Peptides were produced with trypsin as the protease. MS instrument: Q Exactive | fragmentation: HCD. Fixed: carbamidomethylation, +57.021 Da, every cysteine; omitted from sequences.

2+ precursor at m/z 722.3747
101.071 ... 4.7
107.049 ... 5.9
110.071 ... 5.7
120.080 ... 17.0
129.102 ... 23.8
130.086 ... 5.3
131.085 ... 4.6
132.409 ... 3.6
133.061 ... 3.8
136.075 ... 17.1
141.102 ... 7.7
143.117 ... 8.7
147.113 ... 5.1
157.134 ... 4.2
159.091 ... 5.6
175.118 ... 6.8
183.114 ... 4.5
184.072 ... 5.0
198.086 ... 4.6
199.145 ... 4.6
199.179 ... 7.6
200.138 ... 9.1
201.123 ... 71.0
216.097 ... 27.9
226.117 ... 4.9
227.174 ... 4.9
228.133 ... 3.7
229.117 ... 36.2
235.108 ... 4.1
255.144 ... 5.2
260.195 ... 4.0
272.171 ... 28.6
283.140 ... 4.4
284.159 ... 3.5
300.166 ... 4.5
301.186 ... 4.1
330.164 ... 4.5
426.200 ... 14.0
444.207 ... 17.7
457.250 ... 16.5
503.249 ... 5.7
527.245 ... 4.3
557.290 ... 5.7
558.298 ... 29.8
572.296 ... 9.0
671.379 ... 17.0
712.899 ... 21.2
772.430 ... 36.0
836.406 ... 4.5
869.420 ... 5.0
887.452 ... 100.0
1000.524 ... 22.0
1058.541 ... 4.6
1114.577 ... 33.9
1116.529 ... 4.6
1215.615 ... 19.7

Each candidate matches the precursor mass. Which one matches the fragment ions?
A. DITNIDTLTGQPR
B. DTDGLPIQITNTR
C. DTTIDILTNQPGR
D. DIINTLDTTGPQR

DITNIDTLTGQPR, option A. The counts of b and y ions that match are 13 for A, 1 for B, 2 for C and 7 for D.

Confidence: confident, 99%
Peak assignments:
* 101.071 = immonium Q
* 175.118 = y_1
* 198.086 = internal-TN-H2O
* 200.138 = internal-NI-CO
* 201.123 = a_2
* 216.097 = internal-TN
* 226.117 = internal-QP
* 228.133 = internal-NI
* 229.117 = b_2
* 255.144 = y_2-NH3
* 272.171 = y_2
* 283.140 = internal-GQP
* 330.164 = b_3
* 426.200 = b_4-H2O
* 444.207 = b_4
* 457.250 = y_4
* 557.290 = b_5
* 558.298 = y_5
* 671.379 = y_6
* 772.430 = y_7
* 869.420 = b_8-NH3
* 887.452 = y_8
* 1114.577 = y_10
* 1215.615 = y_11